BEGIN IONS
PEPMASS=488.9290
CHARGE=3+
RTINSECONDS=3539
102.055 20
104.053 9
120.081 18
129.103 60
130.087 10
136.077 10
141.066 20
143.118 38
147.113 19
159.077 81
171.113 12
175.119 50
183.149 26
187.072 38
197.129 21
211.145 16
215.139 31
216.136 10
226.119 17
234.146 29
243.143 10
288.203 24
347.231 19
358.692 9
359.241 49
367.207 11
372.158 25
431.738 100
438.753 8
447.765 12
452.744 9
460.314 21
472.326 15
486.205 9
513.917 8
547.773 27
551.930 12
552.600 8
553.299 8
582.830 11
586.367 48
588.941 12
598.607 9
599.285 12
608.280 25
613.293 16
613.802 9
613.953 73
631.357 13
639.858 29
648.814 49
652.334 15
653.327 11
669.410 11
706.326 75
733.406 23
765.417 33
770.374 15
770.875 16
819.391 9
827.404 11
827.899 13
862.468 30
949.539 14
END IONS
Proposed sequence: DANSKFENVILSK (prob. 99%)
PTMs: none | Chemical formula: C64H105N17O22 | Residues the ladder does not order: D1-A2, S4-K5, F6-V9
Fragment assignments: 159.077 a2 | 129.103 y1-H2O | 187.072 b2 | 234.146 y2 | 639.858 y11^2 | 460.314 y4 | 102.055 immonium E | 147.113 y1 | 347.231 y3 | 120.081 immonium F | 949.539 y8 | 582.830 y10^2 | 216.136 y2-H2O | 130.087 y1-NH3

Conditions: The sample: material: tempeh; extract: SDS lysate, S-Trap tryptic peptides. Protein cleavage by trypsin. Which instrument and fragmentation? Orbitrap Exploris 480 and HCD.